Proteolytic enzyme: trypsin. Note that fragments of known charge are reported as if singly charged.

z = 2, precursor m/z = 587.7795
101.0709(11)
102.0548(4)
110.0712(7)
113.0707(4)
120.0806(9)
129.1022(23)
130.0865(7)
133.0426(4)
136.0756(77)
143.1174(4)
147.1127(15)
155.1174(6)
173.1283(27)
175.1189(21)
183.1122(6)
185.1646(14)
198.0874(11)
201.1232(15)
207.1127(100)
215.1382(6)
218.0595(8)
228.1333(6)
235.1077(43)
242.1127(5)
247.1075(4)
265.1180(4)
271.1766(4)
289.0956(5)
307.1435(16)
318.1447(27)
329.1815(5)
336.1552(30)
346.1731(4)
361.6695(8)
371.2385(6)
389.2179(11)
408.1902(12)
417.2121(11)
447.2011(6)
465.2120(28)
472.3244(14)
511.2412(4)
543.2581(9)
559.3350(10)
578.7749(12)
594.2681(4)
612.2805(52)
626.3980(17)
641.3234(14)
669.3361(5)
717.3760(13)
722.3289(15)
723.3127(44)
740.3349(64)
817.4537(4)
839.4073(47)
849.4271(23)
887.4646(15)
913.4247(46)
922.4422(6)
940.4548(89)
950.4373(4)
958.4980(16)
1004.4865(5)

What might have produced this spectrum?
AYTVQFGTC(+57.02)K, probability 0.99

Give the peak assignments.
a2 = 207.1127, y8 = 940.4548, Imm-Y = 136.0756, y6 = 740.3349, y5 = 612.2805, y7 = 839.4073, y6-NH3 = 723.3127, b2 = 235.1077, b3 = 336.1552, y4 = 465.2120, int(TV-CO) = 173.1283, b3-H2O = 318.1447, y1-H2O = 129.1022, y2 = 307.1435, y6-H2O = 722.3289, int(TV) = 201.1232, y1 = 147.1127, p-H2O²⁺ = 578.7749, y3 = 408.1902, Imm-Q = 101.0709, b4-H2O = 417.2121, y9-H2O²⁺ = 543.2581, Imm-F = 120.0806, y6-H2O²⁺ = 361.6695, y1-NH3 = 130.0865, y8-H2O = 922.4422, y4-H2O = 447.2011, int(VQ) = 228.1333, int(TV-H2O) = 183.1122, int(TVQ) = 329.1815, y5-H2O = 594.2681, int(YT-H2O) = 247.1075, Imm-C(cam) = 133.0426, int(YT) = 265.1180